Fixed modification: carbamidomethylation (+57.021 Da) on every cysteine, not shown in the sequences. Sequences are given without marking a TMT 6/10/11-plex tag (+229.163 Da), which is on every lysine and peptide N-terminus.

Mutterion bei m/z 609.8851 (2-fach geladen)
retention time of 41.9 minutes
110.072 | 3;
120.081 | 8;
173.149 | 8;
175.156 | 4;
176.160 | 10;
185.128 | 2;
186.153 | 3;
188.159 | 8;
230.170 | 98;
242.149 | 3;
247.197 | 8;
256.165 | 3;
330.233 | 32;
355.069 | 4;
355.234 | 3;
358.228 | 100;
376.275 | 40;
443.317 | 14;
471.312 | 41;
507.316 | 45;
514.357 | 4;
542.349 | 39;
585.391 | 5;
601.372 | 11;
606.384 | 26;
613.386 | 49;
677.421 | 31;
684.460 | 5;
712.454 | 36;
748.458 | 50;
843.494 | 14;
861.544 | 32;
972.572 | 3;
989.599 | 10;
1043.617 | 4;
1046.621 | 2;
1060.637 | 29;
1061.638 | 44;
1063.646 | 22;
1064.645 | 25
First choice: QIAAVMK
Match confidence: 99%
Chemical formula: C49[13C]8H101N11[15N]2O13S; Precursor mass error: -1.2 ppm; Backbone bonds with an ion: 6 of 6; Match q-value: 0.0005; Protein's organism: Rattus norvegicus; Precursor neutral mass: 1217.756 Da; Order not shown by the fragments: none
Peaks accounted for: int. IA = 185.128 | tag ion = 230.170 | int. AAV = 242.149 | int. IAA = 256.165 | a1 = 330.233 | int. IAAV = 355.234 | b1 = 358.228 | y1 = 376.275 | a2 = 443.317 | b2 = 471.312 | y2 = 507.316 | a3 = 514.357 | b3 = 542.349 | a4 = 585.391 | precursor-NH3^2+ = 601.372 | y3 = 606.384 | b4 = 613.386 | y4 = 677.421 | a5 = 684.460 | b5 = 712.454 | y5 = 748.458 | b6 = 843.494 | y6 = 861.544

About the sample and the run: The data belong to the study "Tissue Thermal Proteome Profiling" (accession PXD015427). Sample: Rattus norvegicus. Heated tissue or blood lysates processed with modified SP3, trypsin digestion, TMT10 labelling; shotgun LC-MS/MS on Q Exactive and Orbitrap Fusion Lumos. The digest was prepared with trypsin. Fragment ions were generated by HCD.